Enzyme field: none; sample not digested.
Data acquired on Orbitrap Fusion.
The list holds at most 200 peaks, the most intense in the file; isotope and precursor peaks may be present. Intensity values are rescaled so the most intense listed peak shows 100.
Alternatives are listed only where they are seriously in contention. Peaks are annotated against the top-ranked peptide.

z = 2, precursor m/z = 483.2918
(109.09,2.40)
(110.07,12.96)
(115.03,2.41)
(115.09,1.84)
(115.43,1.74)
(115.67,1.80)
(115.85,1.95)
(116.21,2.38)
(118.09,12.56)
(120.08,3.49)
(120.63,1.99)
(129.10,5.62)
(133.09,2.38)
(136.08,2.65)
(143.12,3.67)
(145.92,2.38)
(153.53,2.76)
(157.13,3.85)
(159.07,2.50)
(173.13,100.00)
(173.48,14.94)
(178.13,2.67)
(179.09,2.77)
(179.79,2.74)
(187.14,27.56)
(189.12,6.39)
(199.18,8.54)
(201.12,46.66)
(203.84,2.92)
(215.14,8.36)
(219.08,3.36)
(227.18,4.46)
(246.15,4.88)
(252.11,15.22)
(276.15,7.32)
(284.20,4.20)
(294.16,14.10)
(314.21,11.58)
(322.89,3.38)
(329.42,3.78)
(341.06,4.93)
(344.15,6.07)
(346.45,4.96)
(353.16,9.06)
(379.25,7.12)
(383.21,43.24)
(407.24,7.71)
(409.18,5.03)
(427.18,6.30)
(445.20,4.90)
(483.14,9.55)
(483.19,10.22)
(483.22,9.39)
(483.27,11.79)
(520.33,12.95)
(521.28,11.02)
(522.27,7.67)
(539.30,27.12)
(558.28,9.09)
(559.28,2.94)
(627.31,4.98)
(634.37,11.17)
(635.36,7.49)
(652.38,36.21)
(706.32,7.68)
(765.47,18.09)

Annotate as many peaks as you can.
246.15 is y2, 383.21 is y3, 539.30 is y5, 652.38 is y6, 765.47 is y7, 201.12 is b2, 314.21 is b3, 522.27 is y5-NH3, 635.36 is y6-NH3, 173.13 is a2, 199.18 is internal LL-CO, 227.18 is internal LL, 252.11 is internal HN, 284.20 is internal LLG, 294.16 is internal GVH, 407.24 is internal LGVH, 110.07 is imm H

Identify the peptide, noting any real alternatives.
* SLLLGVHNI (99%)

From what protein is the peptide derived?
Phosphatidylinositol 4-phosphate 5-kinase type-1 gamma (PIP5K1C, O60331), residues 318 to 326.

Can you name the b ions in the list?
b2 and b3.

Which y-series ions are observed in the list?
y2, y3, y5, y6 and y7.

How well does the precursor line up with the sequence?
Referenced to the computed m/z of 483.2926, the error is -1.6 ppm.